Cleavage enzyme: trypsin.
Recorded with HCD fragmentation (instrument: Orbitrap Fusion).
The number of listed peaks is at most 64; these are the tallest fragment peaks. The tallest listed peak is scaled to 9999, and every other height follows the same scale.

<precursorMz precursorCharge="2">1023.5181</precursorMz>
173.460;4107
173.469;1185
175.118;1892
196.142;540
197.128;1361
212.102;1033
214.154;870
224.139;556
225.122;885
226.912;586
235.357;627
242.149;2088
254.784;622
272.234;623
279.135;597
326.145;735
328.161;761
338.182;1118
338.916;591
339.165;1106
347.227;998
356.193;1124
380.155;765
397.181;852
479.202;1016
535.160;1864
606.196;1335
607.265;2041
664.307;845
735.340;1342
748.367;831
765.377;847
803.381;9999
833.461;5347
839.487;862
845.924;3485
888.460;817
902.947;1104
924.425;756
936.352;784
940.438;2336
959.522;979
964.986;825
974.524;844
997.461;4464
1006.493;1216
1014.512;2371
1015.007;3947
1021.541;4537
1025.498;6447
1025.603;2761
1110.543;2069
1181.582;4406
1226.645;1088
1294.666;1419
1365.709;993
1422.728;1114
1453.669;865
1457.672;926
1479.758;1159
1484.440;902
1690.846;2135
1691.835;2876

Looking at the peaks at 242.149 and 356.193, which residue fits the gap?
Gap: 114.044 | Match: asparagine (N) | Residue mass: 114.043

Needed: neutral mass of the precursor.
A neutral mass of 2045.022 Da follows from (m/z − 1.00728) × 2.

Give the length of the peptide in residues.
21 residues in total.

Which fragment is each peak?
y1 +R 175.118
y4 +SGC[+57.0215] 479.202
y6 +GA 607.265
y8 +PV 803.381
y9 +H 940.438
y10 +G 997.461
y11 +L 1110.543
y12 +A 1181.582
y13 +I 1294.666
y14 +A 1365.709
y15 +G 1422.728
y16 +G 1479.758
y18 +PN 1690.846
y18^2+ 845.924
y19^2+ +N 902.947
b2 +QL 242.149
b3 +N 356.193
b2-H2O 224.139
b2-NH3 225.122
b3-H2O 338.182
b3-NH3 339.165
b7-NH3 664.307
b8-NH3 735.340
a2 214.154
prec-H2O^2+ 1014.512
prec-NH3^2+ 1015.007
int PV 197.128
int NP 212.102
int NPN 326.145
int PNGGA 397.181

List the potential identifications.
QLNPNGGAIALGHPVGASGC[+57.0215]R
Estimated confidence: firm
Runners-up: n/a